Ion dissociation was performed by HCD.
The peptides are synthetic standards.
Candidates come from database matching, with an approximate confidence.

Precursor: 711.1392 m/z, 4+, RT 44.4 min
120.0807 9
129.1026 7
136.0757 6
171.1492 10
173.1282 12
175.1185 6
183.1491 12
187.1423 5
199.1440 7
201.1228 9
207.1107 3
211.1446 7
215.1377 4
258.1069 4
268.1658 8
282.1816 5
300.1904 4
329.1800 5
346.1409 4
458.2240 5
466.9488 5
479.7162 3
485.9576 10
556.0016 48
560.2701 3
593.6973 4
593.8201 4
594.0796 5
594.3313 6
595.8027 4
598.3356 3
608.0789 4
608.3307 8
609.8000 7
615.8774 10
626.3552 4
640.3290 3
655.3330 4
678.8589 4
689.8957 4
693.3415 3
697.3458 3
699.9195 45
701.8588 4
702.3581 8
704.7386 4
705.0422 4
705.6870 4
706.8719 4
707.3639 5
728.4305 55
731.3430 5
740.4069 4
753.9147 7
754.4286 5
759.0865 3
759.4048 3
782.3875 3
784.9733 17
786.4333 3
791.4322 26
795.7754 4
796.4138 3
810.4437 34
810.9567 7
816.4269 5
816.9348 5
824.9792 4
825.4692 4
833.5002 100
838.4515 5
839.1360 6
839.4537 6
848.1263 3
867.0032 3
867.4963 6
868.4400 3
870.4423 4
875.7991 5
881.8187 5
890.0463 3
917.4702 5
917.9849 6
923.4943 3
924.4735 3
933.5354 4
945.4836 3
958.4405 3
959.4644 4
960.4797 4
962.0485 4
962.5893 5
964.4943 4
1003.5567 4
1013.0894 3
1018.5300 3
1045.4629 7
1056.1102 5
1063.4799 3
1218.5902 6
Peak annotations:
m/z 175.1185: y_1
m/z 615.8774: y_11 2+
m/z 699.9195: y_13 2+
m/z 466.9488: y_13 3+
m/z 728.4305: y_14 2+
m/z 485.9576: y_14 3+
m/z 784.9733: y_15 2+
m/z 833.5002: y_16 2+
m/z 556.0016: y_16 3+
m/z 890.0463: y_17 2+
m/z 593.6973: y_17 3+
m/z 1056.1102: y_21 2+
m/z 838.4515: y_24 3+
m/z 201.1228: b_2
m/z 329.1800: b_3
m/z 458.2240: b_4
m/z 731.3430: b_6
m/z 1063.4799: b_10
m/z 824.9792: y_16-NH3 2+
m/z 958.4405: b_9-H2O
m/z 1045.4629: b_10-H2O
m/z 173.1282: a_2
m/z 183.1491: internal-LP-CO
m/z 211.1446: internal-LP
m/z 258.1069: internal-QE
m/z 268.1658: internal-PLG
Shortlist: {"SLQEC(+57.02)LSTGSLPLGPAPHTPRALGILR": "very likely"}
Modifications: carbamidomethylation on C5
Monoisotopic mass: 2840.5331 Da
Precursor mass error: -1.9 ppm
Intensity explained: 50%
Bond coverage: 11 of 26
Precursor neutral mass: 2840.528 Da
Order not shown by the fragments: S1-L2, C5-L6, S7-S10, P15-A16, P17-L26